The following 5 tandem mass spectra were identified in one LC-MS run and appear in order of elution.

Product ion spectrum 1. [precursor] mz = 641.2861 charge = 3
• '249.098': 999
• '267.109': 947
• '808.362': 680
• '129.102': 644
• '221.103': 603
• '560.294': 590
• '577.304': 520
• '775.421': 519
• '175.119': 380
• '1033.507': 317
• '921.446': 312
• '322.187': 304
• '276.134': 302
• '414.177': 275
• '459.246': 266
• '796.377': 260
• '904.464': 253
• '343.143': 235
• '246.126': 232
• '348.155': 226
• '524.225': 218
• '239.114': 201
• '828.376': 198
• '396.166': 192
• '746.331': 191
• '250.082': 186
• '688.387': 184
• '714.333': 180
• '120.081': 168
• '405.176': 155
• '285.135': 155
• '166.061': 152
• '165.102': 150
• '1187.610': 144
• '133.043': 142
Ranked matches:
#1 EHFQEAM(ox)EESKTHFR - 0.99
Modified residues: oxidation on M7
Mass error: -3.1 ppm
Intensity explained: 62%
Protein match: 45 kDa calcium-binding protein (SDF4, Q9BRK5)
Protein positions: 133-147
Order not shown by the fragments: E1-H2, Q4-M7
Peak annotations:
mz,ion
175.12,y1
322.19,y2
459.25,y3
560.29,y4
688.39,y5
775.42,y6
904.46,y7
1033.51,y8
828.38,y13++
267.11,b2
414.18,b3
746.33,y12-NH3++
796.38,y13-CH4SO++
249.10,b2-H2O
396.17,b3-H2O
524.23,b4-H2O
239.11,a2
276.13,FQ internal
285.14,HF internal
405.18,FQE internal
120.08,immonium F

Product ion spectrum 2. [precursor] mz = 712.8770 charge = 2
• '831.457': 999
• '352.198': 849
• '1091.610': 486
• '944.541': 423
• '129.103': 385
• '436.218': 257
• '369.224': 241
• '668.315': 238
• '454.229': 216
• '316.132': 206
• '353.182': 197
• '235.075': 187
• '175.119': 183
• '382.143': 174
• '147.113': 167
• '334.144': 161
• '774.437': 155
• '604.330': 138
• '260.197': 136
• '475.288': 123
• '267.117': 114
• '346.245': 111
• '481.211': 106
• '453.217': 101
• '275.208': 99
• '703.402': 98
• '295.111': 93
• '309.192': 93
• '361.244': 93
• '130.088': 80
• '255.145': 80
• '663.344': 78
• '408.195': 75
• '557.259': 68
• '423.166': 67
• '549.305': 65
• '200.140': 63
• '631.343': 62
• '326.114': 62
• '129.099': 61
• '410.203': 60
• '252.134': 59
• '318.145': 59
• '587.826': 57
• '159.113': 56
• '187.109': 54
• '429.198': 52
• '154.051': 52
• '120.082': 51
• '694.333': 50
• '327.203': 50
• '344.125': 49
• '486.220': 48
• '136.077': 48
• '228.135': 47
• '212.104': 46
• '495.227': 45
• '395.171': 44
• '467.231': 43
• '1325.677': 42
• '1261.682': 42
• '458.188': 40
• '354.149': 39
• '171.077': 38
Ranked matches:
#1 VSM(ox)FLGAVEEAKK - 0.99
Modified residues: oxidation on M3
Mass error: +0.9 ppm
Intensity explained: 58%
Protein match: Alpha-aminoadipic semialdehyde dehydrogenase (ALDH7A1, P49419)
Protein positions: 378-390
Order not shown by the fragments: none
Peak annotations:
mz,ion
147.11,y1
275.21,y2
346.25,y3
475.29,y4
604.33,y5
703.40,y6
774.44,y7
831.46,y8
944.54,y9
1091.61,y10
1325.68,y12
663.34,y12++
187.11,b2
334.14,b3
481.21,b4
129.10,y1-H2O
130.09,y1-NH3
1261.68,y12-CH4SO
631.34,y12-CH4SO++
316.13,b3-H2O
159.11,a2
453.22,a4
200.14,AK internal
228.14,GAV internal
235.08,SM(ox) internal
267.12,M(ox)F-CO internal
295.11,M(ox)F internal
382.14,SM(ox)F internal
408.20,M(ox)FL internal
429.20,AVEE internal
495.23,SM(ox)FL internal
120.08,immonium F

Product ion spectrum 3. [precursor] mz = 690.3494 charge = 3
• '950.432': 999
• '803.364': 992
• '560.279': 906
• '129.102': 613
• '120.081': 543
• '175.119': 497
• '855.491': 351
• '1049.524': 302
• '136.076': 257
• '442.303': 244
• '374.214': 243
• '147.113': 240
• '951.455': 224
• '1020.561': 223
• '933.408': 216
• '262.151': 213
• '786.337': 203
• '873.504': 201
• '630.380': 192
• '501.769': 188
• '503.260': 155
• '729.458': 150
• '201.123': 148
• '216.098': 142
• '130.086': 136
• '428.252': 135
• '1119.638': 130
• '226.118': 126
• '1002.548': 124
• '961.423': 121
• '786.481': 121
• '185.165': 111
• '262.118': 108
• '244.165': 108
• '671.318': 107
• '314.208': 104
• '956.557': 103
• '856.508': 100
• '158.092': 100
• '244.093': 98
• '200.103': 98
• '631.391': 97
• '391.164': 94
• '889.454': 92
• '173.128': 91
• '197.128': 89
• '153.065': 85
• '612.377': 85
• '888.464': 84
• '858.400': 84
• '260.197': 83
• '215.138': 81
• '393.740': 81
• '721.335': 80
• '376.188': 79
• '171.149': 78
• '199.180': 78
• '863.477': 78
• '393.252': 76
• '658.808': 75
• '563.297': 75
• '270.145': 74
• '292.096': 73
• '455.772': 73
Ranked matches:
#1 KTLVSTVGSM(ox)VFNEGEAQR - 0.99
Modified residues: oxidation on M10
Mass error: +0.2 ppm
Intensity explained: 61%
Protein match: Ribosome-binding protein 1 (RRBP1, Q9P2E9)
Protein positions: 651-669
Order not shown by the fragments: K1-V4, S5-T6, V7-G8, M10-V11, N13-E14, A17-Q18
Peak annotations:
mz,ion
175.12,y1
374.21,y3
503.26,y4
560.28,y5
803.36,y7
950.43,y8
442.30,b4
630.38,b6
393.74,b8++
873.50,b9
158.09,y1-NH3
786.34,y7-NH3
933.41,y8-NH3
612.38,b6-H2O
855.49,b9-H2O
428.25,b9-H2O++
501.77,b10-H2O++
173.13,TV-CO internal
197.13,TL-H2O internal
200.10,AQ internal
201.12,TV internal
215.14,TL internal
216.10,NE-CO internal
244.09,NE internal
262.12,FN internal
292.10,GSM(ox) internal
314.21,TLV internal
391.16,FNE internal
120.08,immonium F

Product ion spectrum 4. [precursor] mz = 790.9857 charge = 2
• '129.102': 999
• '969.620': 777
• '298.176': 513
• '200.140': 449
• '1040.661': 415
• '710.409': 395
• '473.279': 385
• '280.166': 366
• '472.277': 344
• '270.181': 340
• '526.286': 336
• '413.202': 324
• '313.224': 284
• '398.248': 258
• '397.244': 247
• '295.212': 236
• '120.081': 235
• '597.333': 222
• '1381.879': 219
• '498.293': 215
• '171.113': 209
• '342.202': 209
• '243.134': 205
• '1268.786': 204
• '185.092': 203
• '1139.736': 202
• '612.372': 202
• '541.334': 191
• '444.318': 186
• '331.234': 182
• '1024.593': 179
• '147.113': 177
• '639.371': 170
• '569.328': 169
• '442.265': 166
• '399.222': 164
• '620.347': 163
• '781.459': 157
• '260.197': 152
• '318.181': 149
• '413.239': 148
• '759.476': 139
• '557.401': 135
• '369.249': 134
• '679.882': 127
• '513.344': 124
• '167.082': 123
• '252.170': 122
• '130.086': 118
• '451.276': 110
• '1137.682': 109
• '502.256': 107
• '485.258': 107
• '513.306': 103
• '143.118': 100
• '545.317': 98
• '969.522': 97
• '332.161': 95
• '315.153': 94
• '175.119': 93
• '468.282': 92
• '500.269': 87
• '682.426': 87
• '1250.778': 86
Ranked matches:
#1 AKLEVAPISDIIAIK - 0.99
Modified residues: none
Mass error: +1.2 ppm
Intensity explained: 41%
Protein match: Electron transfer flavoprotein subunit alpha, mitochondrial (ETFA, P13804)
Protein positions: 125-139
Order not shown by the fragments: A1-K2, P7-D10
Peak annotations:
mz,ion
147.11,y1
260.20,y2
331.23,y3
444.32,y4
557.40,y5
200.14,b2
313.22,b3
442.27,b4
541.33,b5
612.37,b6
569.33,b11++
129.10,y1-H2O
130.09,y1-NH3
295.21,b3-H2O
280.17,PIS-H2O internal
298.18,PIS internal
342.20,LEV internal
413.20,PISD internal
413.24,LEVA internal
526.29,PISDI internal
639.37,PISDII internal

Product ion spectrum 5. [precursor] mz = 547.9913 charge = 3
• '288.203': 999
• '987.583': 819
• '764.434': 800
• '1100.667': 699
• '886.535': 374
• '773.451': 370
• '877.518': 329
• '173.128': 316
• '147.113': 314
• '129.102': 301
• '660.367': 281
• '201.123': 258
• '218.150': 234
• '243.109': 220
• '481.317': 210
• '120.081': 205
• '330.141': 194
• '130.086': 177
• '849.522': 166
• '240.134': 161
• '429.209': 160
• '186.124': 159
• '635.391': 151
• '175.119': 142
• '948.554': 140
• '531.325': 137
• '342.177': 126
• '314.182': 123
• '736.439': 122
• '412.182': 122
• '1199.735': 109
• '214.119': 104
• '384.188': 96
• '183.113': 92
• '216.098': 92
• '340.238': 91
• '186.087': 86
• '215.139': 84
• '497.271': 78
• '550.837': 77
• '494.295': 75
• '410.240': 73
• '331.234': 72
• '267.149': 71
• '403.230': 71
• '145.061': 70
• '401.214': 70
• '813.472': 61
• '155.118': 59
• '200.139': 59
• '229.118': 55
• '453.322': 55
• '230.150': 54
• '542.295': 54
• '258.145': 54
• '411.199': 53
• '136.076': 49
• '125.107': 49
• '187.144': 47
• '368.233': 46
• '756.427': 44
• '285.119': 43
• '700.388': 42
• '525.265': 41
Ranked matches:
#1 LSGANVLTLIEKDIR - 0.99
Modified residues: none
Mass error: +3.6 ppm
Intensity explained: 58%
Protein match: Prolow-density lipoprotein receptor-related protein 1 (LRP1, Q07954)
Protein positions: 2363-2377
Order not shown by the fragments: L1-S2, A4-N5
Peak annotations:
mz,ion
175.12,y1
288.20,y2
403.23,y3
531.33,y4
660.37,y5
773.45,y6
886.54,y7
987.58,y8
494.30,y8++
1100.67,y9
550.84,y9++
1199.74,y10
201.12,b2
258.15,b3
542.30,b6
756.43,b8
183.11,b2-H2O
240.13,b3-H2O
525.27,b6-NH3
173.13,a2
230.15,a3
145.06,SG internal
186.09,AN internal
186.12,NV-CO internal
187.14,LT-CO internal
214.12,NV internal
215.14,LT internal
216.10,SGA internal
229.12,DI internal
243.11,GAN internal
330.14,SGAN internal
342.18,GANV internal

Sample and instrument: Source organism: Homo sapiens. Peptides were fragmented with HCD.